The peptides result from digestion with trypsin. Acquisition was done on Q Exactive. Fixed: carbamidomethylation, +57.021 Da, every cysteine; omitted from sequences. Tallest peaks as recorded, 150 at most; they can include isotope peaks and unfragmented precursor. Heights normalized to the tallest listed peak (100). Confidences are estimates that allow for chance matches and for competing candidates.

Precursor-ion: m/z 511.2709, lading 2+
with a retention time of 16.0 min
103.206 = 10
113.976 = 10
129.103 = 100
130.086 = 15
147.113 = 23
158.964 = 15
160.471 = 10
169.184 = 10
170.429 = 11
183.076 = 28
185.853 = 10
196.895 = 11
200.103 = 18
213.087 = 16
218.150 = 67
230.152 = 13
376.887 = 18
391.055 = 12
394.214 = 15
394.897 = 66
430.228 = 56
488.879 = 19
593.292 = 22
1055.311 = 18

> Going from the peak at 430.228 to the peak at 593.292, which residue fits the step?
Difference 163.064, in line with tyrosine (Y) (residue mass 163.063).

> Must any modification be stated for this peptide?
No modifications to list.

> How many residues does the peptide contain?
It has 9 residues.

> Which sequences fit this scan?
AQTKYPDAK
Chance of being right: 99%
Competing matches: -

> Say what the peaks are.
129.103,y1-H2O
218.150,y2
430.228,y4
183.076,b2-NH3
147.113,y1
593.292,y5
200.103,b2
130.086,y1-NH3